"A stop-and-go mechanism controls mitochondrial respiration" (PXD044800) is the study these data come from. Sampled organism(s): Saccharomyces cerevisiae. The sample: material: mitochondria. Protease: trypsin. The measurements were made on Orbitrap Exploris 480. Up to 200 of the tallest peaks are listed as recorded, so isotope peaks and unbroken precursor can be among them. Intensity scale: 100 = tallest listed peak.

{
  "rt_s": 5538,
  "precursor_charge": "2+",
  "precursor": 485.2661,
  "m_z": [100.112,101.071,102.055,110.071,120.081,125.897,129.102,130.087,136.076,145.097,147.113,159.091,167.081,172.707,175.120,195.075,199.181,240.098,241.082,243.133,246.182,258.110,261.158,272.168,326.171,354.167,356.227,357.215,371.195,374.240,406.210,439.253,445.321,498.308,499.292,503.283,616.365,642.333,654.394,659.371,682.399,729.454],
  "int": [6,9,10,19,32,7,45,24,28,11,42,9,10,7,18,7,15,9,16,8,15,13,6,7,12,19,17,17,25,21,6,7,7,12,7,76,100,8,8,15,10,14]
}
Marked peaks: 101.07 = immonium Q; 102.06 = immonium E; 129.10 = y_1-H2O; 130.09 = y_1-NH3; 147.11 = y_1; 240.10 = int(EQ-H2O); 241.08 = b_2; 243.13 = int(EI); 246.18 = y_2; 258.11 = int(EQ); 326.17 = a_3; 354.17 = b_3; 356.23 = y_6-H2O 2+; 357.22 = y_3-NH3; 371.20 = int(LEQ); 374.24 = y_3; 503.28 = y_4; 616.37 = y_5; 729.45 = y_6
Top hit: [-17.0265]-QEILEQVK (confidence 99%)
Mods: cyclisation to pyroglutamate on the N-terminus
Error: -0.2 ppm
Matched intensity: 65%
Backbone bonds with an ion: 6 of 7
Species: Saccharomyces cerevisiae
Observed mass: 968.518 Da